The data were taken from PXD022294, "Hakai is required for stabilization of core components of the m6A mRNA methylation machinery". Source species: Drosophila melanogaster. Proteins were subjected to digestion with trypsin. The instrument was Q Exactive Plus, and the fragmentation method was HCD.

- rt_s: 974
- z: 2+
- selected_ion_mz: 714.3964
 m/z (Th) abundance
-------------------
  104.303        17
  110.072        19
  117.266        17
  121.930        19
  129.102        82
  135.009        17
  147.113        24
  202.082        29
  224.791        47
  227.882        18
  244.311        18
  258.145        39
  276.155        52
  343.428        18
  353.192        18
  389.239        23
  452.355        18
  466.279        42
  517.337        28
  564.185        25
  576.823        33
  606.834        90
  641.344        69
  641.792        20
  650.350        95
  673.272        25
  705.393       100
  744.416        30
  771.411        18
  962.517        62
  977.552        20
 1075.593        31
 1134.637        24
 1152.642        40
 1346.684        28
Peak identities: 147.113: y1; 276.155: y2; 389.239: y3; 517.337: y4; 962.517: y8; 1075.593: y9; 606.834: y10++; 650.350: y11++; 353.192: b3; 466.279: b4; 1152.642: b10; 576.823: b10++; 641.344: b11++; 129.102: y1-H2O; 258.145: y2-H2O; 1134.637: b10-H2O; 705.393: p-H2O++; 110.072: immonium H
Putative peptide: KSHIQTSEKIEK, probability 0.99
Modifications: none | Monoisotopic mass: 1426.7780 Da | Error: +0.2 ppm | Share of listed intensity explained: 69% | Backbone bonds with an ion: 8 of 11 | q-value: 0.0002 | Protein match: Zinc finger matrin-type protein CG9776 (CG9776, Q9V468) | Taxon: Drosophila melanogaster | Neutral mass: 1426.778 Da